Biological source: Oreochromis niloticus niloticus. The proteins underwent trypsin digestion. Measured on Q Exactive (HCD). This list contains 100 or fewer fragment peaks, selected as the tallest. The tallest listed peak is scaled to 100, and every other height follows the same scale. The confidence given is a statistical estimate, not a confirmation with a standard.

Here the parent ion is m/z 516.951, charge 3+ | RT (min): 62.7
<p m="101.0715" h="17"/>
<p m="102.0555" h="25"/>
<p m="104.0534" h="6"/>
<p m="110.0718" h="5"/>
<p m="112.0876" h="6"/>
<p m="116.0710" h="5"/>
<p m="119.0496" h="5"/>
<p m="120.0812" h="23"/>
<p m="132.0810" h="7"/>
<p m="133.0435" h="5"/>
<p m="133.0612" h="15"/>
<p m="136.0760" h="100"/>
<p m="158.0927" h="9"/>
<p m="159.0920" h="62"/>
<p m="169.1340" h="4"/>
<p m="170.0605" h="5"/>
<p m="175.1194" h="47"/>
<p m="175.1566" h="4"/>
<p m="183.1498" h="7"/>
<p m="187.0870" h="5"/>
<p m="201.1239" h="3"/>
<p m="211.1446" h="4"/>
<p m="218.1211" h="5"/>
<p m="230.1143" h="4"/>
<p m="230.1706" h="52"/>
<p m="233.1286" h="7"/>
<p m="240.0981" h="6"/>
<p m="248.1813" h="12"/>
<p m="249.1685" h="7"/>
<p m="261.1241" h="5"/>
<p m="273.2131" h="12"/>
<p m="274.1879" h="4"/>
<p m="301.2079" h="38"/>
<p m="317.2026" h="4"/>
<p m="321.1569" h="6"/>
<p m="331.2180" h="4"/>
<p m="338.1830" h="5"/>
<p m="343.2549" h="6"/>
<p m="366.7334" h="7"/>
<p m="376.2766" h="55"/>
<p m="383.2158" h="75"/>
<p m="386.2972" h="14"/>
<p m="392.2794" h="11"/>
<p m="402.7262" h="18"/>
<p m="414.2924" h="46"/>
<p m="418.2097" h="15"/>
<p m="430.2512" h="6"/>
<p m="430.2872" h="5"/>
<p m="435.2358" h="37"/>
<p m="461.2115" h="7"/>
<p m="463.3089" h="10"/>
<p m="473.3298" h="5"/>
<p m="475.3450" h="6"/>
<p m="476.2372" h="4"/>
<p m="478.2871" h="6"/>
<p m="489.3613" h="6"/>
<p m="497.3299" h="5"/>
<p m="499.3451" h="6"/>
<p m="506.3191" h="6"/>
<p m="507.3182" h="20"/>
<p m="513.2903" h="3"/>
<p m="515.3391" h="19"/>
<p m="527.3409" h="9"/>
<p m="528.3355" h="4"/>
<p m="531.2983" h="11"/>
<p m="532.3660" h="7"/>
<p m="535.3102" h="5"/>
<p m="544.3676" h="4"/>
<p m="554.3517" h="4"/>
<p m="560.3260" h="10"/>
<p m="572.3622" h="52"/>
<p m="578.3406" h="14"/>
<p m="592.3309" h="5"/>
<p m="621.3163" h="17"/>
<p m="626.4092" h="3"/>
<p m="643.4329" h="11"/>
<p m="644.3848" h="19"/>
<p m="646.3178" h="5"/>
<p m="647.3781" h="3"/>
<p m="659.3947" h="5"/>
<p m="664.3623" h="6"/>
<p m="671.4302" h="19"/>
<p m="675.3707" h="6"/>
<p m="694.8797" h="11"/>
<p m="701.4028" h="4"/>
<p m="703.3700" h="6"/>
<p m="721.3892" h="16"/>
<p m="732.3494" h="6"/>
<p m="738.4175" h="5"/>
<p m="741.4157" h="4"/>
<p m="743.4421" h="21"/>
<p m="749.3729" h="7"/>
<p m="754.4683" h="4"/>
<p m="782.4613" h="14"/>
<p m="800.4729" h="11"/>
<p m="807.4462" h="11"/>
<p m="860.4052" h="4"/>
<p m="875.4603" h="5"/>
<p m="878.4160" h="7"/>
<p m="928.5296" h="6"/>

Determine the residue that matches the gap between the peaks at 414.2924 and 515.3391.
With a residue mass of 101.0477, threonine (T) matches the gap of 101.0467.

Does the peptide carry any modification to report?
Yes. Modification entry: a TMT 6/10/11-plex tag on the N-terminus.

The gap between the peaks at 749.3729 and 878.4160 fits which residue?
The spacing comes out at 129.0431. That corresponds to glutamate (E), residue mass 129.0426.

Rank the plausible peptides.
1) [+229.1629]-ALTGVEQWPYR (prob. 99%)

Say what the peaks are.
101.0715 imm Q, 102.0555 imm E, 112.0876 imm R-NH3, 136.0760 imm Y, 158.0927 y1-NH3, 159.0920 imm W, 175.1194 y1, 218.1211 y3^2, 230.1706 cleaved tag, 233.1286 int PY-CO, 261.1241 int PY, 273.2131 a1, 301.2079 b1, 321.1569 y2-NH3, 338.1830 y2, 386.2972 a2, 414.2924 b2, 418.2097 y3-NH3, 435.2358 y3, 497.3299 b3-H2O, 515.3391 b3, 544.3676 a4, 554.3517 b4-H2O, 572.3622 b4, 621.3163 y4, 643.4329 a5, 671.4302 b5, 732.3494 y5-NH3, 749.3729 y5, 782.4613 b6-H2O, 800.4729 b6, 860.4052 y6-H2O, 878.4160 y6, 928.5296 b7

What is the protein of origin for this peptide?
T-complex protein 1 subunit gamma (CCT3, A0A669EHC3), residues 428 to 438.

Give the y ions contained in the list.
y1, y2, y3, y4, y5 and y6.

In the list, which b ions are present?
b1, b2, b3, b4, b5, b6 and b7.

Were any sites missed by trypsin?
There are none.